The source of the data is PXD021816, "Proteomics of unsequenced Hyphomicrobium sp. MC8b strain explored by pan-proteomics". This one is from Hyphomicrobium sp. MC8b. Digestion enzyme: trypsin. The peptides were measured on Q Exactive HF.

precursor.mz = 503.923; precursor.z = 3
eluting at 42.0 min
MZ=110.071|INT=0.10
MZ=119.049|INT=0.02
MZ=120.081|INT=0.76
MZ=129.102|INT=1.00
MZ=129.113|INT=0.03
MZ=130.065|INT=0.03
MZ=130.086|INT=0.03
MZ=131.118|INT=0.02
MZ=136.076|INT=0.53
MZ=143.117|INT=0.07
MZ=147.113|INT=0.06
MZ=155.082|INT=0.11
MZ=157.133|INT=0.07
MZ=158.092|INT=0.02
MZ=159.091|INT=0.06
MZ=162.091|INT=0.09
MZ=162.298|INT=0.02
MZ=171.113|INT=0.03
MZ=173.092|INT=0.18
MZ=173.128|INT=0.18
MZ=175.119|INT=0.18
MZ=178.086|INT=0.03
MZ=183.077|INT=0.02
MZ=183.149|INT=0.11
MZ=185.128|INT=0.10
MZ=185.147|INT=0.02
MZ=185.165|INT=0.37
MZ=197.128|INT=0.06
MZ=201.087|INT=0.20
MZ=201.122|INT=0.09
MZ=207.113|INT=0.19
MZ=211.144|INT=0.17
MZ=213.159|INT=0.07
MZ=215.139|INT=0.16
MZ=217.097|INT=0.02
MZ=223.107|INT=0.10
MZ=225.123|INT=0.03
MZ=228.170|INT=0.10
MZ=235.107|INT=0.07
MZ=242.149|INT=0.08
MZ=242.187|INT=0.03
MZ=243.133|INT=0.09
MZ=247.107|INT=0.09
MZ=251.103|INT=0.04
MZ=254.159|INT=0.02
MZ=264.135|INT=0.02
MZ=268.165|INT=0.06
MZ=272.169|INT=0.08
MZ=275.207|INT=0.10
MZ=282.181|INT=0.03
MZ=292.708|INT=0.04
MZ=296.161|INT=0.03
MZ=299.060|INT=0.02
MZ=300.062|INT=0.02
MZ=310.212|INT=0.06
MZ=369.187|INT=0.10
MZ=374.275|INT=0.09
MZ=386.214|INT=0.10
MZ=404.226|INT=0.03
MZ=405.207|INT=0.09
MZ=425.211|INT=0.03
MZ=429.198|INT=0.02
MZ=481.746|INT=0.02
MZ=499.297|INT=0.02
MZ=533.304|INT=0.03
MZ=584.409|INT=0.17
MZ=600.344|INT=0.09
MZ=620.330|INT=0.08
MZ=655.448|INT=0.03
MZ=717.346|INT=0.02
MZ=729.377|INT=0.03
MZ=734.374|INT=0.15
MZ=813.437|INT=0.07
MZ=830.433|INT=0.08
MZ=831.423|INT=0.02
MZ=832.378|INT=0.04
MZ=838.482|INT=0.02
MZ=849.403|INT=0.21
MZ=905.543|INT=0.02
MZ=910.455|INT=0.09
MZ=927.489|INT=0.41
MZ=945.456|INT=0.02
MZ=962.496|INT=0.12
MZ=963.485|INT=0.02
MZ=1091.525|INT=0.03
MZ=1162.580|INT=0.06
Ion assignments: y1 +R (175.119), y3 +TE (405.207), y4 +K (533.304), y5 +S (620.330), y6 +N (734.374), y7 +D (849.403), y7^2+ (425.211), y8 +I (962.496), y8^2+ (481.746), y9 +E (1091.525), y10 +A (1162.580), b2 +FS (235.107), y1-NH3 (158.092), y6-NH3 (717.346), y7-NH3 (832.378), y8-NH3 (945.456), b2-H2O (217.097), a2 (207.113), int(AEID) (429.198), F immonium (120.081), R immonium (129.113)
Likeliest peptide: FSIAEIDNSKTER, probability 99%
Formula: C64H104N18O24
Share of listed intensity explained: 26%
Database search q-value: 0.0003
Protein match: 2-dehydropantoate 2-reductase (SAMN04488557_3638, A0A1I7NU70)
Protein positions: 165-177
Order taken from the database: F1-S2, T11-E12